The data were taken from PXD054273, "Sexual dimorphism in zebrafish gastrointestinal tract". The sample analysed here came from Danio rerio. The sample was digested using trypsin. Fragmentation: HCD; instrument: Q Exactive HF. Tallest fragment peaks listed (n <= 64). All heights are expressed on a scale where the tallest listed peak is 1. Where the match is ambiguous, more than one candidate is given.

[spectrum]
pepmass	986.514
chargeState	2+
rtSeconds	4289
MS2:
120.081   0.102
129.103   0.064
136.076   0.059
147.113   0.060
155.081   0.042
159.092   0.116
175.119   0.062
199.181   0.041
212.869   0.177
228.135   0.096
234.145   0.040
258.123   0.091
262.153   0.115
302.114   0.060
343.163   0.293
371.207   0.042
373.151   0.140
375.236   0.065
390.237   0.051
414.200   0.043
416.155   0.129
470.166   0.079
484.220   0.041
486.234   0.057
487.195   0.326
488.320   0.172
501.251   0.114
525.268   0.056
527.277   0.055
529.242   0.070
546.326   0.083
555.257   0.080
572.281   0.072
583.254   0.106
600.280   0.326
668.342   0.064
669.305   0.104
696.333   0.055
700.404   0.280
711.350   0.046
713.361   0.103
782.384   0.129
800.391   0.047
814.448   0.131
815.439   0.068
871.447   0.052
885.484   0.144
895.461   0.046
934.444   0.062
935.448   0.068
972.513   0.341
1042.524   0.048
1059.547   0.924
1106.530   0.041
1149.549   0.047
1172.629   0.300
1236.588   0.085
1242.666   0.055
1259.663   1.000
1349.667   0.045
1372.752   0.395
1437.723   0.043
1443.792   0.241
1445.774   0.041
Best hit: INDWAISISSANPDLISR (very high, 99%)
Mods: none; Formula: C86H138N24O29; Theoretical neutral mass: 1971.0062 Da; Explained intensity: 79%; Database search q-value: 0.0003; Stretches of unproven order: I1-N2, P13-D14
Peak annotations:
| m/z | ion |
|---|---|
| 159.09 | imm W |
| 175.12 | y1 |
| 228.14 | b2 |
| 258.12 | internal WA |
| 262.15 | y2 |
| 302.11 | internal DW |
| 343.16 | b3 |
| 371.21 | internal WAI |
| 373.15 | internal DWA |
| 375.24 | y3 |
| 416.16 | internal NDW |
| 486.23 | internal DWAI |
| 487.20 | internal NDWA |
| 488.32 | y4 |
| 501.25 | a4 |
| 529.24 | b4 |
| 572.28 | a5 |
| 583.25 | b5-NH3 |
| 600.28 | b5 |
| 696.33 | b6-NH3 |
| 700.40 | y6 |
| 713.36 | b6 |
| 782.38 | b7-H2O |
| 800.39 | b7 |
| 814.45 | y7 |
| 815.44 | y15^2+ |
| 885.48 | y8 |
| 895.46 | b8-H2O |
| 972.51 | y9 |
| 1042.52 | y10-NH3 |
| 1059.55 | y10 |
| 1172.63 | y11 |
| 1259.66 | y12 |
| 1372.75 | y13 |
| 1443.79 | y14 |